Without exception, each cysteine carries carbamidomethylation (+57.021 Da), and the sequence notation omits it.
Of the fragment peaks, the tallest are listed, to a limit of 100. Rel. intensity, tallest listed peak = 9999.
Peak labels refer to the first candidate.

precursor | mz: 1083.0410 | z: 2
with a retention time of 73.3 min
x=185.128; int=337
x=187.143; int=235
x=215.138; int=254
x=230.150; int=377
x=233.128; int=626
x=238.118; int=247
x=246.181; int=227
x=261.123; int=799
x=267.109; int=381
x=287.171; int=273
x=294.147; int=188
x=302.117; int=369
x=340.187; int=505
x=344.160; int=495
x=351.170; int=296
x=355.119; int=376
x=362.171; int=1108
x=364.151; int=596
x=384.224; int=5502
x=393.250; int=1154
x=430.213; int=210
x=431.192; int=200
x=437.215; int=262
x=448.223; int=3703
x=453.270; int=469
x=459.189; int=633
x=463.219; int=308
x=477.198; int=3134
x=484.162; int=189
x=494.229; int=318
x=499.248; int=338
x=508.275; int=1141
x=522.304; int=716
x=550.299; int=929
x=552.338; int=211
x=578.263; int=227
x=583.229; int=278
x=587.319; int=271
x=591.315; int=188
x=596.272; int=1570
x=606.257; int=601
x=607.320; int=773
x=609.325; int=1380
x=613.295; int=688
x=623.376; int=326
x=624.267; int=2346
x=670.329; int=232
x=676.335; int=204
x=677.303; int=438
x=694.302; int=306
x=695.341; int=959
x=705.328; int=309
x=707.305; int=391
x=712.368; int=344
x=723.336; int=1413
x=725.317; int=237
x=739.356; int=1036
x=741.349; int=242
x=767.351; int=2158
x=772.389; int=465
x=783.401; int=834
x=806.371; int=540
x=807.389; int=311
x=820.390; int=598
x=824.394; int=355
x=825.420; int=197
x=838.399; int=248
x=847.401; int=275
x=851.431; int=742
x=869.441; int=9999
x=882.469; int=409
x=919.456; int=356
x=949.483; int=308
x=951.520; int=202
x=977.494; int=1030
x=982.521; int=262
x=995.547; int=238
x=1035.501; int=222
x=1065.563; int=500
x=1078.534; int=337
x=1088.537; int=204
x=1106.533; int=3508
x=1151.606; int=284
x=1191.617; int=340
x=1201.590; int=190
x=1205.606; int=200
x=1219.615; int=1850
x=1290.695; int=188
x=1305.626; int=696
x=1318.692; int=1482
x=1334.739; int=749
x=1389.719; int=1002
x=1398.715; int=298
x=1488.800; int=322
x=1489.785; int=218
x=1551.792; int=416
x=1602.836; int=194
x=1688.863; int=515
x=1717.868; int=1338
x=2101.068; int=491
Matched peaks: 294.147 [y(2) +M[Oxidation]K] | 351.170 [y(3) +G] | 448.223 [y(4) +P] | 847.401 [y(8)] | 1398.715 [y(13)] | 185.128 [b(2) +IA] | 550.299 [b(5) +VEH] | 607.320 [b(6) +G] | 767.351 [b(7) +C] | 977.494 [b(9) +PL] | 1106.533 [b(10) +E] | 1219.615 [b(11) +I] | 1318.692 [b(12) +V] | 1389.719 [b(13) +A] | 1488.800 [b(14) +V] | 1602.836 [b(15) +N] | 1717.868 [b(16) +D] | 230.150 [y(2)-CH4SO] | 287.171 [y(3)-CH4SO] | 384.224 [y(4)-CH4SO] | 430.213 [y(4)-H2O] | 431.192 [y(4)-NH3] | 499.248 [y(5)-CH4SO] | 613.295 [y(6)-CH4SO] | 712.368 [y(7)-CH4SO] | 783.401 [y(8)-CH4SO] | 882.469 [y(9)-CH4SO] | 995.547 [y(10)-CH4SO] | 1334.739 [y(13)-CH4SO] | 1551.792 [y(15)-CH4SO] | 1201.590 [b(11)-H2O] | 522.304 [a(5)] | 739.356 [a(7)] | 1078.534 [a(10)] | 1191.617 [a(11)] | 1290.695 [a(12)] | 302.117 [internal PGM[Oxidation]] | 340.187 [internal PLE] | 355.119 [internal HGC] | 437.215 [internal AVEH] | 453.270 [internal PLEI] | 484.162 [internal EHGC] | 552.338 [internal PLEIV] | 623.376 [internal PLEIVA]
Suggested sequence: IAVEHGCPLEIVAVNDPGM[Oxidation]K
Est. probability: 0.99
Molecular formula: C93H153N25O30S2
Monoisotopic mass: 2164.0657 Da
Intensity explained: 46%
Cleavages seen: 14 of 19
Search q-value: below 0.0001
From protein: Glyceraldehyde-3-phosphate dehydrogenase (g.32510, A0A1B6ENF3)
Protein positions: 75-94

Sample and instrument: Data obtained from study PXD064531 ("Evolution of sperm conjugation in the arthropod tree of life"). Conditions of this sample: organism: Cuerna striata; material: spermatostyles (pooled from several males); extract: SDS-PAGE gel slice, in-gel tryptic digest; fraction: gel slice 2. Proteins were proteolysed with trypsin. Mass spectrometer used: Orbitrap Fusion Lumos.